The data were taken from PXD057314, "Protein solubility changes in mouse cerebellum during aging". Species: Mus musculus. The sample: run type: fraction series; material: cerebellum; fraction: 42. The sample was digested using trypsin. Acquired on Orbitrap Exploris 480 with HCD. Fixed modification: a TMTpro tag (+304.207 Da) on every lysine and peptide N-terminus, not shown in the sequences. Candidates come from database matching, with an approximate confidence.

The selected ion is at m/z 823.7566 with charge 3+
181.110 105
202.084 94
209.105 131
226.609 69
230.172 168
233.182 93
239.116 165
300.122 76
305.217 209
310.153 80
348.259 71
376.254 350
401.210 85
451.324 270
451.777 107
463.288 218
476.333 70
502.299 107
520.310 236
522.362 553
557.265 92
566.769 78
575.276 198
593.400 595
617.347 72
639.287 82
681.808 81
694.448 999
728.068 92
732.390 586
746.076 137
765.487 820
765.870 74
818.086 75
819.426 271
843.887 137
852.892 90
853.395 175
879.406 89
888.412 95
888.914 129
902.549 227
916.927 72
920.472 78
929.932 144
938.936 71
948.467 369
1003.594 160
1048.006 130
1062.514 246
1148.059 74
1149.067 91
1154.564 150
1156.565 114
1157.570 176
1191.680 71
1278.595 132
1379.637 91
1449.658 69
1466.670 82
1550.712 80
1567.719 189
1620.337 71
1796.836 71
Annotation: y1 = 451.324, y2 = 522.362, y3 = 593.400, y4 = 694.448, y5 = 765.487, y6 = 902.549, y6(2+) = 451.777, y7 = 1003.594, y7(2+) = 502.299, y9 = 1191.680, b1 = 376.254, b2 = 463.288, b3 = 520.310, b5 = 732.390, b6 = 819.426, b7 = 948.467, b8 = 1062.514, b10 = 1278.595, b11 = 1379.637, b12 = 1466.670, b13 = 1567.719, b14(2+) = 852.892, b15(2+) = 888.412, b16(2+) = 938.936, b14-H2O(2+) = 843.887, b15-H2O(2+) = 879.406, b16-H2O(2+) = 929.932, a1 = 348.259, a7 = 920.472, precursor-NH3(3+) = 818.086, int. HA-CO = 181.110, int. NS = 202.084, int. HA = 209.105, int. TH = 239.116, int. PDS = 300.122, int. THA = 310.153, tag ion = 305.217, b14(2+) isotope = 853.395, b15(2+) isotope = 888.914
Possible peptides:
* ASGPDSENSETSTHATAAK - 0.99
Formula: C89[13C]14H167N25[15N]4O40
Calculated monoisotopic mass: 2468.2276 Da
Error: +8.2 ppm
Bond coverage: 16 of 18
Taxon: Mus musculus
Neutral mass: 2468.248 Da
Residues the ladder does not order: P4-D5, S9-E10